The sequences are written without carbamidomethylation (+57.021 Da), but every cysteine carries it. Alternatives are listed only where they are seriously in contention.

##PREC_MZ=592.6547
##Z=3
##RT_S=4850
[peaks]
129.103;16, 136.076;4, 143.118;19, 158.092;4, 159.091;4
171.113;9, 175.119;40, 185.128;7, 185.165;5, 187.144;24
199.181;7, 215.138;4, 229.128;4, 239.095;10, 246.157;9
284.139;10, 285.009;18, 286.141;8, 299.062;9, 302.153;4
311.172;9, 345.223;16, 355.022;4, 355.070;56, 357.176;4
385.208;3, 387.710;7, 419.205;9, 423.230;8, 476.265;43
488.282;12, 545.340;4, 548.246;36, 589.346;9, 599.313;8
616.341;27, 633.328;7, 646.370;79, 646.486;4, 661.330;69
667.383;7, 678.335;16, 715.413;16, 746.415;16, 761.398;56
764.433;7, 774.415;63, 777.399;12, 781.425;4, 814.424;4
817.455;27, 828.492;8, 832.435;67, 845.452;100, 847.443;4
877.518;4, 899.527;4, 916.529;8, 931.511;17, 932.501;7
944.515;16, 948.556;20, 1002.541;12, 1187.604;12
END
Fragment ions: 143.118 = int AV-CO | 158.092 = y1-NH3 | 171.113 = int AV | 175.119 = y1 | 185.128 = int LA | 229.128 = y2-NH3 | 246.157 = y2 | 286.141 = int VAD | 302.153 = int GIM | 345.223 = y3 | 357.176 = int AVAD | 387.710 = b6^2 | 419.205 = b3 | 423.230 = b7^2 | 476.265 = y4 | 548.246 = b4 | 589.346 = y5 | 646.370 = y6 | 661.330 = b5 | 746.415 = a6 | 761.398 = y7 | 774.415 = b6 | 814.424 = y8-H2O | 817.455 = a7 | 832.435 = y8 | 845.452 = b7 | 916.529 = a8 | 931.511 = y9 | 944.515 = b8 | 1002.541 = y10 | 1187.604 = b11
Sequence: RFDEILAVADGIMVAR
Certainty: very strong, 99%
Mods: none
Formula: C78H130N22O23S
Calculated monoisotopic mass: 1774.9400 Da
Error: +1.3 ppm
Intensity explained: 69%
Bond coverage: 13 of 15
Source protein: Pyruvate kinase (DPMN_181123, A0A9D4I507)
Residues: 331-346
Species: Dreissena polymorpha
Measured neutral mass: 1774.942 Da

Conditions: Source species: Dreissena polymorpha. The proteins were cleaved with trypsin. MS instrument: Q Exactive.